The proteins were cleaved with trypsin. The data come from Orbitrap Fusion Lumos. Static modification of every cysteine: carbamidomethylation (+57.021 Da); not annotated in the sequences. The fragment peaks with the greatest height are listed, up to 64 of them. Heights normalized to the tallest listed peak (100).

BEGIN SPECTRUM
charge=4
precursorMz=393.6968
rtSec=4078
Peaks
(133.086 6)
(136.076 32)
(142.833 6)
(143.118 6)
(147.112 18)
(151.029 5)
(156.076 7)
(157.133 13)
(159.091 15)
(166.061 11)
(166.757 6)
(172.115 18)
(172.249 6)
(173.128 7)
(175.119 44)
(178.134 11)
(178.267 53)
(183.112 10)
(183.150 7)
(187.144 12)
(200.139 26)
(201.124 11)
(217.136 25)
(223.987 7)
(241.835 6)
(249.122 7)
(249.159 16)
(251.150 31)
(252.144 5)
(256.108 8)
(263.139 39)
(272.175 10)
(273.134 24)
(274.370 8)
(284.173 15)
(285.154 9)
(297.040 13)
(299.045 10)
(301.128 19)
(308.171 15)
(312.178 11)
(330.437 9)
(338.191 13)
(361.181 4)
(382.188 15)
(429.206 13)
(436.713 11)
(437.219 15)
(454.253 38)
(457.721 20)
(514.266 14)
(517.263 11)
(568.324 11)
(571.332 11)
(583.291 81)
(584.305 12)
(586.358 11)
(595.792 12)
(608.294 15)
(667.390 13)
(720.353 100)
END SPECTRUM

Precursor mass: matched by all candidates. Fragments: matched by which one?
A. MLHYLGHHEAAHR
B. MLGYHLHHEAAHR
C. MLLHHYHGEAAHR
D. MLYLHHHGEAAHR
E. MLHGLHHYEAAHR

Answer: A

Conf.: 99%
Ions assigned: imm. Y at 136.076, y1 at 175.119, a2 at 217.136, LH internal at 251.150, b4++ at 273.134, HY internal at 301.128, LGH internal at 308.171, y2 at 312.178, b3 at 382.188, y7++ at 429.206, y4-NH3 at 437.219, y4 at 454.253, y8++ at 457.721, y9++ at 514.266, y5 at 583.291, y10++ at 595.792, y6 at 720.353